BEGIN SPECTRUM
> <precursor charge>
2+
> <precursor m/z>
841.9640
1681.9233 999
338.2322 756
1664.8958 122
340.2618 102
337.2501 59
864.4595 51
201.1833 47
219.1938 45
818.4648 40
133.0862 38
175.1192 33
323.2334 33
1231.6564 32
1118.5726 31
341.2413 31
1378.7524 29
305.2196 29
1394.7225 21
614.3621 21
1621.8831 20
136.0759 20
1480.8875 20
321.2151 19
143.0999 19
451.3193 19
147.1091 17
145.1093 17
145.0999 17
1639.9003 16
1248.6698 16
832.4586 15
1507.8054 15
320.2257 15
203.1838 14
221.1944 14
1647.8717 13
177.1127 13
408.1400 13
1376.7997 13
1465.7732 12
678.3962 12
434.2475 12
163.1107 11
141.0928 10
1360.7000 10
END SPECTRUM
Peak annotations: 1681.9233 is parent; 864.4595 is y7; 818.4648 is b4; 175.1192 is y1; 1231.6564 is b8; 1118.5726 is b7; 1394.7225 is b9; 136.0759 is Y immonium; 1248.6698 is y10; 832.4586 is parent-H2O^2; 1507.8054 is b10; 678.3962 is y5
Sequence: (itraq8)-ERLDGENIYIR at M+1
Estimated probability: 0.85
Chemical formula: C66[13C]7H120N21[15N]O23
Intensity explained: 44%
Bond coverage: 7 of 10
Source protein: Protein 4.1 (EPB41, P11171)
Order taken from the database: R2-D4, G5-E6

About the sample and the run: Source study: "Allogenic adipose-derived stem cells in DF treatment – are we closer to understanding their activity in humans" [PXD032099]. Taxon: Homo sapiens. Experimental condition: material: wound scraping; clinical group: neuropathic diabetic foot ulcer. The enzyme used for digestion was trypsin. Tandem mass spectra were obtained on Q Exactive. The software merged each recognised isotope cluster into one peak at charge 1.